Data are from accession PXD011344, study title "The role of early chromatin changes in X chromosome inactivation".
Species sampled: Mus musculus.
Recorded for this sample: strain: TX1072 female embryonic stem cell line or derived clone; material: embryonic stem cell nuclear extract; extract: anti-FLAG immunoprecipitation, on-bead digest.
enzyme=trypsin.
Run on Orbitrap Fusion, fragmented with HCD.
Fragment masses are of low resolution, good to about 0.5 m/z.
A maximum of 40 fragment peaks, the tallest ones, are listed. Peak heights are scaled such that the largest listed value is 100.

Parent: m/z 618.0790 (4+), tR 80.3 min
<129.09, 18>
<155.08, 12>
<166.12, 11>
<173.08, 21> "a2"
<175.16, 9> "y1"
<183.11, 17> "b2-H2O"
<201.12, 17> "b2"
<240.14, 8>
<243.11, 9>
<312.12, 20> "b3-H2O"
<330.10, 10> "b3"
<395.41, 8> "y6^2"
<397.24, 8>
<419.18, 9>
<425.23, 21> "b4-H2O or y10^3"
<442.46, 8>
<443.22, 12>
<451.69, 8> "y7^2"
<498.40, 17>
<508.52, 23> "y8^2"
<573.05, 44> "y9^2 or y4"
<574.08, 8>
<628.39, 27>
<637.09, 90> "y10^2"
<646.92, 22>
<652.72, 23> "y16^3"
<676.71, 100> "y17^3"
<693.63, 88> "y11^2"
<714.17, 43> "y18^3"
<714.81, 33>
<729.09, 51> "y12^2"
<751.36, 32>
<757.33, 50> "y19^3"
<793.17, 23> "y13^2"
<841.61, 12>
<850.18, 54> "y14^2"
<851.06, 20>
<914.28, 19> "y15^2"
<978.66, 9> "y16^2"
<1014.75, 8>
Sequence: EAELAEKNQALQELISELERR (confidence 0.99)
Monoisotopic mass: 2468.2871 Da
Matched intensity: 73%
Bond coverage: 14 of 20
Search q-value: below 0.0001
Species: Mus musculus
Measured neutral mass: 2468.287 Da
Residues the ladder does not order: E1-A2, Q12-E13, S16-R20